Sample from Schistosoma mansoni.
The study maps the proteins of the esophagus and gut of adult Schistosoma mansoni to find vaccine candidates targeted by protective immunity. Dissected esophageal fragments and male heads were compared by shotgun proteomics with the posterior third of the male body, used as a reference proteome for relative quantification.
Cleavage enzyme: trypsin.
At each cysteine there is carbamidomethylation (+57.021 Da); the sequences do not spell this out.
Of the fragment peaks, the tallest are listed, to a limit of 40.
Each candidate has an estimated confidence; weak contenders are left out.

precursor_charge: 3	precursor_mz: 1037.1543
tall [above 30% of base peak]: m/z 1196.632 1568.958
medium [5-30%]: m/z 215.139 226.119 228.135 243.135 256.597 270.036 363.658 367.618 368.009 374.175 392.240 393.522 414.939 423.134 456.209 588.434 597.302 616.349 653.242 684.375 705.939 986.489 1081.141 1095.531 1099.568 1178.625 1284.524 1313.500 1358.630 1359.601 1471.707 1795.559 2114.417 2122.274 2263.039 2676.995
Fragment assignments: 684.375 (y6), 986.489 (y10), 1099.568 (y11 +L), 1196.632 (y12 +P), 243.135 (b2 +LE), 374.175 (b3 +M), 1178.625 (y12-H2O), 215.139 (a2), 228.135 (GAV internal), 423.134 (FCD internal)
Shortlist:
1. LEMINQDDLFCDFNSAPLGTGSFGAVYK (60%)
Precursor neutral mass: 3108.441 Da